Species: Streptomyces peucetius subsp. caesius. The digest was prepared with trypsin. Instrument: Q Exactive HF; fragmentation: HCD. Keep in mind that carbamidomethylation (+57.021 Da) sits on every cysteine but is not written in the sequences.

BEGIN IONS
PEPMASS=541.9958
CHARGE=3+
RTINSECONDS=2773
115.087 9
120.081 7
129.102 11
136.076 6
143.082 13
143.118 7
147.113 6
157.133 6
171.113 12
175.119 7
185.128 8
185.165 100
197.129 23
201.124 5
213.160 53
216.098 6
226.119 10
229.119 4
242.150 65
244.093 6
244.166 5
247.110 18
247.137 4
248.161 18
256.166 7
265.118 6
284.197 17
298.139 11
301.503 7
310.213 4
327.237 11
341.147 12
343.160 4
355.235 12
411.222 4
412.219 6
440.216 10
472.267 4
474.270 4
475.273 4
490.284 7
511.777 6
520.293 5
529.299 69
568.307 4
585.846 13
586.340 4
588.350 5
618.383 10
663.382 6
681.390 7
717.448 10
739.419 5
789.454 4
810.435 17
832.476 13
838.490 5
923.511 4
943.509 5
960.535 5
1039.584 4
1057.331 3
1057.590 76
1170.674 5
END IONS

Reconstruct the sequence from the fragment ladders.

In neutral form, the 3+ precursor at m/z 541.9958 has a mass of 1622.966 Da.

Reading the y ions from the C-terminus, with water plus a proton (19.018) as the start:
y1 147.113: +128.095 = K
y2 248.161: +101.048 = T
y4 490.284: +242.123 = maybe E + L/I, or K + N; order not shown
y5 618.383: +128.099 = K
y6 717.448: +99.065 = V
y7 832.476: +115.028 = D
y8 960.535: +128.059 = Q
y9 1057.590: +97.055 = P
y10 1170.674: +113.084 = L/I
Taking the last y ion from MH+ leaves 453.30 = a gap, not read here

b series from the N-terminal end, starting value H+ (1.007):
b2 213.160: +212.153 = maybe L/I + V; order not shown
b3 284.197: +71.037 = A
b4 355.235: +71.038 = A

From b 355.235, y 1170.674 and the neutral mass: 99.07 = V

Reading, N- to C-terminus: <212.153>AAVLPQDVK<242.123>TK (unresolved stretches are given as masses). Each L may be isoleucine.

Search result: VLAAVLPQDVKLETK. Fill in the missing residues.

- VL: calculated 212.152, observed 212.153
- LE: calculated 242.127, observed 242.123
Whole peptide: calculated 1622.961 Da, measured 1622.966.

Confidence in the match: 0.99
Fragment ions:
y1 147.113
y2 248.161
y4 490.284
y5 618.383
y6 717.448
y7 832.476
y8 960.535
y9 1057.590
y9++ 529.299
y10 1170.674
y10++ 585.846
b2 213.160
b3 284.197
b4 355.235
y1-H2O 129.102
y8-NH3 943.509
y9-H2O 1039.584
y9-H2O++ 520.293
a2 185.165
a4 327.237
AA-CO internal 115.087
AA internal 143.082
AV-CO internal 143.118
LA-CO internal 157.133
AV internal 171.113
LA internal 185.128
QD-CO internal 216.098
PQ internal 226.119
AAV internal 242.150
QD internal 244.093
LAA internal 256.166
VLP internal 310.213
PQD internal 341.147
QDV internal 343.160
PQDV internal 440.216
PQDVK internal 568.307
PQDVKL internal 681.390